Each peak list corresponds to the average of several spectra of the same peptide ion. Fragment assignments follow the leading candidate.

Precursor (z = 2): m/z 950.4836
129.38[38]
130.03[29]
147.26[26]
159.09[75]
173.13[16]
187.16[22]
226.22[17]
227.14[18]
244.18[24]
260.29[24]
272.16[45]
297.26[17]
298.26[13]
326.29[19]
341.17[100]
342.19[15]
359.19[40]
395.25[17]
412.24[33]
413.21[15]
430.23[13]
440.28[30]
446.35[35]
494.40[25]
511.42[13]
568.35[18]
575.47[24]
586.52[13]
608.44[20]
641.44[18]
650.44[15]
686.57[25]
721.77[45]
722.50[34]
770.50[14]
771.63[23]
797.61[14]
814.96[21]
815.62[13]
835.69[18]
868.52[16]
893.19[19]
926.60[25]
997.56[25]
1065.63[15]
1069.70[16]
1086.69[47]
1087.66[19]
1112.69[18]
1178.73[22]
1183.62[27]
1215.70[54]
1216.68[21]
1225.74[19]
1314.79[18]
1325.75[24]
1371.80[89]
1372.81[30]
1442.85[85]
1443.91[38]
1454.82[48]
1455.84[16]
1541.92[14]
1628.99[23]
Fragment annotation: 147.26 -> y1, 159.09 -> immonium W, 173.13 -> b2, 244.18 -> a3, 260.29 -> y2, 272.16 -> b3, 341.17 -> b4-H2O, 359.19 -> b4, 430.23 -> a5, 440.28 -> b5-H2O, 446.35 -> y3, 511.42 -> b6-H2O, 568.35 -> b7-H2O, 575.47 -> y4, 608.44 -> y9++, 686.57 -> y11++, 721.77 -> y12++, 722.50 -> y5, 771.63 -> y13++, 814.96 -> y14++, 835.69 -> y6, 893.19 -> y16++, 1065.63 -> b11, 1069.70 -> y8-NH3, 1086.69 -> y8, 1087.66 -> y8 M+1, 1178.73 -> b12, 1215.70 -> y9, 1216.68 -> y9 M+1, 1314.79 -> y10, 1325.75 -> b13, 1371.80 -> y11, 1372.81 -> y11 M+1, 1442.85 -> y12, 1443.91 -> y12 M+1, 1454.82 -> b14, 1455.84 -> b14 M+1, 1541.92 -> y13, 1628.99 -> y14
Peptide call: DGVSVAGVEHNLFEWLK (very high)
Molecular formula: C87H130N22O26; Intensity explained: 72%; Bonds covered: 15 of 16

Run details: Sample: Zea mays. The fragments were produced by HCD. Fragment m/z values are accurate only to about 0.5.